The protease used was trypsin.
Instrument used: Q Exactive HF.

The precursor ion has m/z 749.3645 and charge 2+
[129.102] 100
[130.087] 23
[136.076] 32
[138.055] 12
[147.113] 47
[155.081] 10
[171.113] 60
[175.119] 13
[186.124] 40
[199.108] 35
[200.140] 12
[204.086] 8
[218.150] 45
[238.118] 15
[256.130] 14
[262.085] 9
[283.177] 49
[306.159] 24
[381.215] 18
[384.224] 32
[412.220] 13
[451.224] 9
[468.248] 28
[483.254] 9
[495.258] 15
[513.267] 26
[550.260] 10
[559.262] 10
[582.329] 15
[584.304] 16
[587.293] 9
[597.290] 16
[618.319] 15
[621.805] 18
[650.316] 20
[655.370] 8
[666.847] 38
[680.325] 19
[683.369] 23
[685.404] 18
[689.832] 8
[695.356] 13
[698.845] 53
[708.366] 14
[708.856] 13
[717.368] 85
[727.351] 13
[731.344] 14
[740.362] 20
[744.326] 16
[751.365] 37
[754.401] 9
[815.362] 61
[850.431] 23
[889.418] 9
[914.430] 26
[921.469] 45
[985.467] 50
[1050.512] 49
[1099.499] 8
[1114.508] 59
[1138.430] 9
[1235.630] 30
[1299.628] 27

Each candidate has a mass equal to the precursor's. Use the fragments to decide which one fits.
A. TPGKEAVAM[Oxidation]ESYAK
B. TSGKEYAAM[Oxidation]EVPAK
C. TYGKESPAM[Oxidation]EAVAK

It is A, TPGKEAVAM[Oxidation]ESYAK. Number of matched b and y ions: 22 for A, 3 for B and 3 for C.

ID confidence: near certain
Fragment annotation: y1 (147.113); y2 (218.150); y3 (381.215); y4 (468.248); y5 (597.290); y6 (744.326); y7 (815.362); y8 (914.430); y9 (985.467); y10 (1114.508); y11++ (621.805); y12 (1299.628); y12++ (650.316); y13++ (698.845); b2 (199.108); b3 (256.130); b4 (384.224); b5 (513.267); b6 (584.304); b7 (683.369); b9++ (451.224); b11++ (559.262); y1-H2O (129.102); y1-NH3 (130.087); y2-H2O (200.140); y6-CH4SO (680.325); y7-CH4SO (751.365); y8-CH4SO (850.431); y9-CH4SO (921.469); y10-CH4SO (1050.512); y12-CH4SO (1235.630); y12-CH4SO++ (618.319); y13-CH4SO++ (666.847); y13-H2O++ (689.832); b3-H2O (238.118); b5-H2O (495.258); b11-H2O (1099.499); b11-H2O++ (550.260); a2 (171.113); precursor-CH4SO++ (717.368); precursor-H2O++ (740.362); PG internal (155.081); GK internal (186.124); PGK internal (283.177); PGKE internal (412.220); PGKEA internal (483.254); PGKEAV internal (582.329); imm(Y) (136.076)